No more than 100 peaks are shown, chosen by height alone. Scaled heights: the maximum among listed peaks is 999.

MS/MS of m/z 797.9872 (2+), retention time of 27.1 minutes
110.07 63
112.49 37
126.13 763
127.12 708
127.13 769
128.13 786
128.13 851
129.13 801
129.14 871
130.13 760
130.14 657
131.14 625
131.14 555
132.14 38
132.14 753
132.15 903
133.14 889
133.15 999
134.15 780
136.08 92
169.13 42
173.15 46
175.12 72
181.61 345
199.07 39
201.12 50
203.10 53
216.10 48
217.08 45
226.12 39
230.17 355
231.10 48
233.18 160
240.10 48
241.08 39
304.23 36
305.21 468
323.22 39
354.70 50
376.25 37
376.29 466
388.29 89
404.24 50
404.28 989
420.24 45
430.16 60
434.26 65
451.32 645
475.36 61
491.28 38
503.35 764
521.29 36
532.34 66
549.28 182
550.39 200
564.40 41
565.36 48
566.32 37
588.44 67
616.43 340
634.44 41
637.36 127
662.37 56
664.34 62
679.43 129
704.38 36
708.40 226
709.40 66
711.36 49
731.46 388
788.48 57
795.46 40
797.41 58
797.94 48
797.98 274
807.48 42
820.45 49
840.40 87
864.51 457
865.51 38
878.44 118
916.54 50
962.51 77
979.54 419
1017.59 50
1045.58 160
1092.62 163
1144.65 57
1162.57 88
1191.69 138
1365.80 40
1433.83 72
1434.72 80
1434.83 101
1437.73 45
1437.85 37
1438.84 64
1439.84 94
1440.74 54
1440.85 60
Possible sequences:
1) (+304.21)-VVLDGQDLK(+304.21) | 60%
2) (+304.21)-VVLGDQDLK(+304.21) | 15%
Measured neutral mass: 1593.960 Da
Matched peaks (best match): 126.13 [reporter ion], 127.12 [reporter ion], 127.13 [reporter ion], 128.13 [reporter ion], 128.13 [reporter ion], 129.13 [reporter ion], 129.14 [reporter ion], 130.13 [reporter ion], 130.14 [reporter ion], 131.14 [reporter ion], 131.14 [reporter ion], 132.14 [reporter ion], 132.14 [reporter ion], 132.15 [reporter ion], 133.14 [reporter ion], 133.15 [reporter ion], 134.15 [reporter ion], 305.21 [cleaved tag], 376.29 [a1], 404.28 [b1], 451.32 [y1], 475.36 [a2], 503.35 [b2], 564.40 [y2], 588.44 [a3], 616.43 [b3], 679.43 [y3], 731.46 [b4], 788.48 [b5], 797.98 [p^2+], 807.48 [y4], 864.51 [y5], 865.51 [y5 isotope], 916.54 [b6], 962.51 [y6-NH3], 979.54 [y6], 1092.62 [y7], 1144.65 [b8], 1191.69 [y8]

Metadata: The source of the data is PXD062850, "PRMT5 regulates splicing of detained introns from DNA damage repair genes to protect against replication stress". This one is from Homo sapiens. The sample: material: Merkel cell carcinoma cells. The digestion used trypsin. MS/MS on Orbitrap Eclipse, fragmentation by HCD.